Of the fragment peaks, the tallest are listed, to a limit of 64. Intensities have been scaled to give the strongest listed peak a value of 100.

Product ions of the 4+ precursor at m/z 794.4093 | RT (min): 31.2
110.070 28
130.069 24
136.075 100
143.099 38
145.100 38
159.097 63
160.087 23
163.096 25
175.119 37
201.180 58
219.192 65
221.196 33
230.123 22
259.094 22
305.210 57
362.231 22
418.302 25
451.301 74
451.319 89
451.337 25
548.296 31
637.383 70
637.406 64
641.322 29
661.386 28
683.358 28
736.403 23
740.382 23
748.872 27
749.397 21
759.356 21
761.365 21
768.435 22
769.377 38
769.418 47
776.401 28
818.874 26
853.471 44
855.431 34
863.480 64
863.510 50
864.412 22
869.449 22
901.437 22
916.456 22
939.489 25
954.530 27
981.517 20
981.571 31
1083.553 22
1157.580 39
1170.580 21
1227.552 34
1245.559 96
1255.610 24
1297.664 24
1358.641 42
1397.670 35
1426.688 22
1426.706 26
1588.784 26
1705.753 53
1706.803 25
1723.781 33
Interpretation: [iTRAQ8plex]-GDALN[Deamidated]ASYYHVVNPLTNTAVGAEVTHR (prob. 0.80)
Neutral mass: 3173.608 Da
Assigned peaks: 136.08 (imm Y), 175.12 (y1), 1397.67 (b10), 855.43 (b13^2), 548.30 (b3), 661.39 (b4), 776.40 (b5), 110.07 (imm H), 748.87 (b11^2), 939.49 (y9), 362.23 (b1), 916.46 (b7-18)

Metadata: Sample species: Arachis hypogaea. Recorded for this sample: run type: fraction series; material: shell; extract: high-pH reversed-phase peptide fraction; itraq channels: mixed treatment conditions. Digested with trypsin. Measurements were performed with TripleTOF 5600 as the instrument.